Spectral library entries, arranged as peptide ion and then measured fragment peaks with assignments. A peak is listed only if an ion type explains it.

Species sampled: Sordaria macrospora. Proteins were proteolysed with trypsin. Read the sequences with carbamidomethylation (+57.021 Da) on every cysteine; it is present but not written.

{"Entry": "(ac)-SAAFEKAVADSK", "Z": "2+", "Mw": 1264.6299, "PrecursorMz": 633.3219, "m_z": [120.081, 129.102, 130.086, 147.113, 183.076, 201.087, 216.134, 234.144, 244.129, 272.124, 277.118, 349.171, 419.191, 420.209, 497.763, 519.274, 533.284, 548.234, 568.799, 590.314, 624.314, 718.407, 747.360, 846.432, 847.450, 994.525, 1032.501, 1065.546], "intensity": [9, 33, 10, 19, 54, 33, 11, 100, 11, 76, 11, 10, 23, 21, 10, 14, 13, 10, 8, 27, 7, 30, 20, 11, 38, 49, 23, 12], "assignment": ["imm(F)", "y1-H2O", "y1-NH3", "y1", "b2-H2O", "b2", "y2-H2O", "y2", "a3", "b3", "int(FE)", "y3", "b4", "y4", "y9++", "y5", "y10++", "b5", "y11++", "y6", "precursor-H2O++", "y7", "b7", "b8", "y8", "y9", "b10", "y10"]}
Probability correct: 0.99